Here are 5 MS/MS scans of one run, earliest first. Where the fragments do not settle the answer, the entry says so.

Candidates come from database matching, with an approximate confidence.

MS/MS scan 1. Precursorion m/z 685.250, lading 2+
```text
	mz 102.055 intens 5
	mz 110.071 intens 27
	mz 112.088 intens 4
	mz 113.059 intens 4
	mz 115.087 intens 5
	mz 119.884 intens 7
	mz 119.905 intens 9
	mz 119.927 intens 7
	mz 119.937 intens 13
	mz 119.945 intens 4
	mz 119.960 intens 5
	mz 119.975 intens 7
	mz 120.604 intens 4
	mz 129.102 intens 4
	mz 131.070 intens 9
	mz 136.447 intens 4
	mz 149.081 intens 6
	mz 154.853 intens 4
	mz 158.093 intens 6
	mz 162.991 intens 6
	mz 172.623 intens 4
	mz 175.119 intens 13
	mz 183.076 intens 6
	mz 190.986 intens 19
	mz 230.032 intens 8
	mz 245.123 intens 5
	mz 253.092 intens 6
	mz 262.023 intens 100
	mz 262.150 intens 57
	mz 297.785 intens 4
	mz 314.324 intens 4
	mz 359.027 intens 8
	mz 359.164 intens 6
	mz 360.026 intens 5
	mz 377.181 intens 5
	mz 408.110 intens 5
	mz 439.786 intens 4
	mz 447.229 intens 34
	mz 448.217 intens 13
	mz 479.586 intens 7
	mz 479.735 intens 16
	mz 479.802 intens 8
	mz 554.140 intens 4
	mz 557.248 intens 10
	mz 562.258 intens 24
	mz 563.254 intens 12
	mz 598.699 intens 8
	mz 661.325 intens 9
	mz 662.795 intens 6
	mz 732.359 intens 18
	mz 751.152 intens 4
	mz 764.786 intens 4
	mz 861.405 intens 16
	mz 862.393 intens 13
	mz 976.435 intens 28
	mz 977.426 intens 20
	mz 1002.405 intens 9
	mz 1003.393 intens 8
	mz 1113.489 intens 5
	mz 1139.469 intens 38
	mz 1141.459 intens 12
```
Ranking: no reliable match
Observed mass: 1368.485 Da

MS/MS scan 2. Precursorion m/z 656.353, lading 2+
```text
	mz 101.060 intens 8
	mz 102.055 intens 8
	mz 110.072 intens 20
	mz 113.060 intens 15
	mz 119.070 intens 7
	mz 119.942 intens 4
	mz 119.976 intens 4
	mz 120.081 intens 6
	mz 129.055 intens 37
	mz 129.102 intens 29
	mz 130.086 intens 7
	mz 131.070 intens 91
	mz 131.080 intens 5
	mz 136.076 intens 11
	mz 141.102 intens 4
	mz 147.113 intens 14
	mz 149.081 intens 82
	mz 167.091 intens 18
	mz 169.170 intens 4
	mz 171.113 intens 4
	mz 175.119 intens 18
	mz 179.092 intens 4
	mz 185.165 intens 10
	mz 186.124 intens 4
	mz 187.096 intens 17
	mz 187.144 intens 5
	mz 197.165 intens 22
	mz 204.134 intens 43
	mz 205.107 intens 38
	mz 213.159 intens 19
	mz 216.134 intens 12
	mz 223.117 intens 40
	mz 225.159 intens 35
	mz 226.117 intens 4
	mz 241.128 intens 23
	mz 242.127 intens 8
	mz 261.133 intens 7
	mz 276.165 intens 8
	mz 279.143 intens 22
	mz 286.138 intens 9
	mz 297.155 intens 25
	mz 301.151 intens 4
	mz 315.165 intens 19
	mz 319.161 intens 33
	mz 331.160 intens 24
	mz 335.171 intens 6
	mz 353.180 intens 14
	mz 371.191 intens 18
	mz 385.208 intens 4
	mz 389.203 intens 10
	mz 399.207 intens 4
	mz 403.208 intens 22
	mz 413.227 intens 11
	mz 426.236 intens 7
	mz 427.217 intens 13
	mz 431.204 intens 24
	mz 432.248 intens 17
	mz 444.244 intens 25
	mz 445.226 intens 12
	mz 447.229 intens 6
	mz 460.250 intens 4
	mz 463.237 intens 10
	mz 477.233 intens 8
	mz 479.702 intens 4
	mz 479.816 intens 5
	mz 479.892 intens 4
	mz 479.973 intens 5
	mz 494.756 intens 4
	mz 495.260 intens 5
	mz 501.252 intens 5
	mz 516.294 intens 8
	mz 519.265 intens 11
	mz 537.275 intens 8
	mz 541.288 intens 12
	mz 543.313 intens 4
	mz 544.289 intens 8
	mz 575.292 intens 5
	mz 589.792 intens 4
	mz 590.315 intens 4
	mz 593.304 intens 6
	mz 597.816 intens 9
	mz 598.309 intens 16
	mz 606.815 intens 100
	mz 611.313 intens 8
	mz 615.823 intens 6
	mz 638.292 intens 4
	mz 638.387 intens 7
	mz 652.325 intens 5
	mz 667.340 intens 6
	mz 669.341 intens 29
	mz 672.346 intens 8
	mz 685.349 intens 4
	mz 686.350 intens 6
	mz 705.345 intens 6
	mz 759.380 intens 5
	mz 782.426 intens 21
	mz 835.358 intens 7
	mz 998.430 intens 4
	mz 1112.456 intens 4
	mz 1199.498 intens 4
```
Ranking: unidentified
Observed mass: 1310.691 Da

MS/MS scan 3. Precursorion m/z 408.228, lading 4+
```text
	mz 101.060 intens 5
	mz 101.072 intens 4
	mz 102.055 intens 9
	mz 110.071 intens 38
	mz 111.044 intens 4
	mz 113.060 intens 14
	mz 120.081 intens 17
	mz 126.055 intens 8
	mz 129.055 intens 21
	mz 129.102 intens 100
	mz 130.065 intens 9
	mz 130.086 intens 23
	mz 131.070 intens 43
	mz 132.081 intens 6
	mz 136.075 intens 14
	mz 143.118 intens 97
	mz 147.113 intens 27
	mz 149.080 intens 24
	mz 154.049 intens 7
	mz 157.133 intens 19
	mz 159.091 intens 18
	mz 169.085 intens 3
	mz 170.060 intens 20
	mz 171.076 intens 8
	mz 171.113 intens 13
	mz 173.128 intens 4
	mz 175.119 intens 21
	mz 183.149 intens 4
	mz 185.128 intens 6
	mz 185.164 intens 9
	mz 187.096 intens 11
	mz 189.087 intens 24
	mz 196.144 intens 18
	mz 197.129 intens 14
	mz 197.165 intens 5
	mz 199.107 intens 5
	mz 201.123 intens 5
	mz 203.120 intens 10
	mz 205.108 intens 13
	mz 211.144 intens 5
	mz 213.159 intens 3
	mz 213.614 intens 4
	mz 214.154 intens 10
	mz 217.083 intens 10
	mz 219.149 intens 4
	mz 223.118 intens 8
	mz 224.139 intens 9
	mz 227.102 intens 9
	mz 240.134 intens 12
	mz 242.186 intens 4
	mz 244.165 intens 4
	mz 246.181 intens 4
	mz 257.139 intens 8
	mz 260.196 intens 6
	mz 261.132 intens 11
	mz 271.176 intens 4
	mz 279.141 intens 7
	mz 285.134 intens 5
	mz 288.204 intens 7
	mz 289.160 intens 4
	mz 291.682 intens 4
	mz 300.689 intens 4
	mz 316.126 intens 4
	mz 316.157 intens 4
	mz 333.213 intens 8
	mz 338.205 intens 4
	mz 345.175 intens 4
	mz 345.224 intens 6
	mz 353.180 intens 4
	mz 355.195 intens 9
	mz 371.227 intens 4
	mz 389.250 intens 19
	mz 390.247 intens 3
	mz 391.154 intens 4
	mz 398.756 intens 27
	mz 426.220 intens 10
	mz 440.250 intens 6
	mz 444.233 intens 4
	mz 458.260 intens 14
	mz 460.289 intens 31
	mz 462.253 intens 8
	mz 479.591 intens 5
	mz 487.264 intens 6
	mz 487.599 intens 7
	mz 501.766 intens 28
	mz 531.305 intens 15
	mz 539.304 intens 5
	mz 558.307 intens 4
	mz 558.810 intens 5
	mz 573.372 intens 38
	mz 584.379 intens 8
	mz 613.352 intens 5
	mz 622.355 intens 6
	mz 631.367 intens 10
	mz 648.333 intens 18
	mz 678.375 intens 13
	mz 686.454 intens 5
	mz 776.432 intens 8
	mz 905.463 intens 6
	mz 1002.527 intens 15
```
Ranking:
- GLSEKLPEKWESVK (prob. 99%)
Observed mass: 1628.883 Da
Order taken from the database: G1-L2, S3-E4, P7-E8
Matched peaks: 147.113 (y(1) +K), 246.181 (y(2) +V), 333.213 (y(3) +S), 462.253 (y(4) +E), 648.333 (y(5) +W), 776.432 (y(6) +K), 1002.527 (y(8) +PE), 501.766 (y(8)^2+), 558.307 (y(9)^2+ +L), 622.355 (y(10)^2+ +K), 487.264 (y(12)^3+ +SE), 171.113 (b(2) +GL), 129.102 (y(1)-18), 130.086 (y(1)-17), 223.118 (y(4)-17^2+), 316.157 (y(5)-17^2+), 444.233 (y(7)-18^2+), 613.352 (y(10)-18^2+), 240.134 (b(3)-18), 143.118 (a(2)), 345.175 (internal SEK), 355.195 (internal PEK), 371.227 (internal EKL), 458.260 (internal LSEK), 102.055 (immonium E), 159.091 (immonium W), 487.599 (y(12)^3+ isotope), 558.810 (y(9)^2+ isotope)

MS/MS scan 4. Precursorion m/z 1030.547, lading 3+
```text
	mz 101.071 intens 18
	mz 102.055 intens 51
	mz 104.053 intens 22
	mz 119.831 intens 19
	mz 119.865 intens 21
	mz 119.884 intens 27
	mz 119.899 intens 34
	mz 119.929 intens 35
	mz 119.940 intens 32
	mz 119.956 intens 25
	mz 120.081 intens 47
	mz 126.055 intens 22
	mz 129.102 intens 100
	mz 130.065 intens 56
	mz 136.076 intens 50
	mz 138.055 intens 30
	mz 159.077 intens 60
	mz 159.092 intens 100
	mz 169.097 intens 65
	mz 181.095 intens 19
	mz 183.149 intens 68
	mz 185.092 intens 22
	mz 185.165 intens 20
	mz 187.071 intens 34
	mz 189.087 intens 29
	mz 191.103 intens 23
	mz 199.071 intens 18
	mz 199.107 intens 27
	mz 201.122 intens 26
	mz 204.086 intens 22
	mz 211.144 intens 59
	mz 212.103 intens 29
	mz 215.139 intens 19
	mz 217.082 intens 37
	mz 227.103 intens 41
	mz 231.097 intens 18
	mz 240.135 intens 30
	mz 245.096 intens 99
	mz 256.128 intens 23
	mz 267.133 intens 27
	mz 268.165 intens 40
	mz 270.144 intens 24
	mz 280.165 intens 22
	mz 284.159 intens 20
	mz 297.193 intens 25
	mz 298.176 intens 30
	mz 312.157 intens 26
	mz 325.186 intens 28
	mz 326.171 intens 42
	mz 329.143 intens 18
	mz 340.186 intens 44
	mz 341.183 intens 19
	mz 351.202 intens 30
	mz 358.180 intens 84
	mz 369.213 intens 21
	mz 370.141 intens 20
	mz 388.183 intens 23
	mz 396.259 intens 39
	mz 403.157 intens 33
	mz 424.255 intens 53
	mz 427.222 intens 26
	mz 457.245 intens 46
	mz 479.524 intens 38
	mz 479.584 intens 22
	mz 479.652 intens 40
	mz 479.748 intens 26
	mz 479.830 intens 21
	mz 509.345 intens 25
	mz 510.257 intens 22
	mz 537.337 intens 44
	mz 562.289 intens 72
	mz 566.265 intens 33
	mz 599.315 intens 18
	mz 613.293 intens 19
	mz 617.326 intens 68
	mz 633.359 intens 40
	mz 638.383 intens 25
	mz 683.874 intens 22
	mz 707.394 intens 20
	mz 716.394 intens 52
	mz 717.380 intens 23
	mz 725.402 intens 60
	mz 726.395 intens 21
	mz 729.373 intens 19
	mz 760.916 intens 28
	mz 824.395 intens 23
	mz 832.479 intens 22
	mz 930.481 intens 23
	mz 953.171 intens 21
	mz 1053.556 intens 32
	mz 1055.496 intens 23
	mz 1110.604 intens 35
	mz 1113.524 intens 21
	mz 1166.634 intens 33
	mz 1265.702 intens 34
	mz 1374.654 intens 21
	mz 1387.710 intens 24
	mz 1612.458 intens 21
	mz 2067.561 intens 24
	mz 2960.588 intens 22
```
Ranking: no confident match
Observed mass: 3088.619 Da

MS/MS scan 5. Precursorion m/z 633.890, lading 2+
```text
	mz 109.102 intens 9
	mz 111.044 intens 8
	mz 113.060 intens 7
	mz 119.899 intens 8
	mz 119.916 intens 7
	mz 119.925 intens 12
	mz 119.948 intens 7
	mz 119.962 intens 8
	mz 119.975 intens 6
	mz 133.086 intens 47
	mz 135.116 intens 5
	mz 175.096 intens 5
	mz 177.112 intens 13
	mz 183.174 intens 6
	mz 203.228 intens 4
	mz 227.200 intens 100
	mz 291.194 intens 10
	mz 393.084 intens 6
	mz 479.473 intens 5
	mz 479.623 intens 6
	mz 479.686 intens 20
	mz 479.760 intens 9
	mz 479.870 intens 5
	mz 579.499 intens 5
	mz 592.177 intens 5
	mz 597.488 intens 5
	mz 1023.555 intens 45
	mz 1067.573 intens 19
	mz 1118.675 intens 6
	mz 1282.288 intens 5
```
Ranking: not identified
Observed mass: 1265.765 Da

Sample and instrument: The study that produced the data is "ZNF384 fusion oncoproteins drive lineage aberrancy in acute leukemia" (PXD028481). The sample derives from Homo sapiens. The study investigates how ZNF384 fusion oncoproteins drive lineage-ambiguous acute leukemia. Here, RIME (rapid immunoprecipitation mass spectrometry of endogenous proteins) identifies chromatin-bound interaction partners of ZNF384 fusion proteins and wild-type ZNF384 compared with empty-vector controls, in triplicate. RIME: chromatin immunoprecipitation on beads, overnight on-bead trypsin digestion plus a second 4 h digest, C18 cleanup; Dionex Ultimate 3000 UHPLC with Q Exactive, top-10 DDA HCD. Proteins were proteolysed with trypsin. Mass spectrometer Q Exactive, fragmentation HCD.